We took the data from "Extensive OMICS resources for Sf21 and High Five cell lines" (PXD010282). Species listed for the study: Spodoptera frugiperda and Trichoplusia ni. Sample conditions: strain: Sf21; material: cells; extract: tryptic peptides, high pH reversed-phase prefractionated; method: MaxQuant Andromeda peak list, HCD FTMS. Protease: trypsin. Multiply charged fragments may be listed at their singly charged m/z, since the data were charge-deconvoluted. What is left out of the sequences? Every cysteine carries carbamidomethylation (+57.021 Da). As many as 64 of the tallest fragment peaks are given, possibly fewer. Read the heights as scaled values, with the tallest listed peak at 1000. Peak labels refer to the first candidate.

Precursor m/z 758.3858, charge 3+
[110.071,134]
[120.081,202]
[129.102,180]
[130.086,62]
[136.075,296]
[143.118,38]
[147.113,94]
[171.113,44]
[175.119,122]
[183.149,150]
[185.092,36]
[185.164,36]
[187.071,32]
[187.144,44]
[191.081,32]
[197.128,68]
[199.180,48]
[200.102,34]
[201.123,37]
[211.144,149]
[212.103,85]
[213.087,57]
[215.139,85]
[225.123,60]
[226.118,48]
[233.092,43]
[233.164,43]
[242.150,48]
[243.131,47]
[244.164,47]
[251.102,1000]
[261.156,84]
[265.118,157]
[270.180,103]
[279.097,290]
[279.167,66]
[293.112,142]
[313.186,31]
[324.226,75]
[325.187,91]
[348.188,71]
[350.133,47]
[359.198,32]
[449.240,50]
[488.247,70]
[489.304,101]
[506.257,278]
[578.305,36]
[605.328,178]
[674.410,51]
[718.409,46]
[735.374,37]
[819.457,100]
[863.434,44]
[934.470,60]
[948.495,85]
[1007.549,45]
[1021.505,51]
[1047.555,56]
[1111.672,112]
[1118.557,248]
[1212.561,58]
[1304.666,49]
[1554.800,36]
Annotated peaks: 147.113 = y1 +K; 261.156 = y2 +N; 348.188 = y3 +S; 449.240 = y4 +T; 225.123 = y4++; 506.257 = y5 +G; 605.328 = y6 +V; 718.409 = y7 +L; 819.457 = y8 +T; 948.495 = y9 +E; 1304.666 = y12 +NEL; 1554.800 = y14 +HL; 279.097 = b2 +DY; 350.133 = b3 +A; 1212.561 = b11; 129.102 = y1-H2O; 130.086 = y1-NH3; 488.247 = y5-H2O; 251.102 = a2; 187.144 = int(TL-CO); 197.128 = int(TL-H2O); 200.102 = int(AGA); 215.139 = int(TL); 242.150 = int(LQ); 270.180 = int(LVG); 313.186 = int(ALQ); 110.071 = Imm-H; 136.075 = Imm-Y
Peptide matches:
1) DYAGALQHLNELETLVGTSNK, probability 99%
Modifications: none; Theoretical neutral mass: 2272.1335 Da; Mass error: +0.9 ppm; Bonds covered: 14 of 20; Observed mass: 2272.136 Da; Order not fixed by the main ion series: D1-Y2, G4-Q7, H8-L9, N10-E11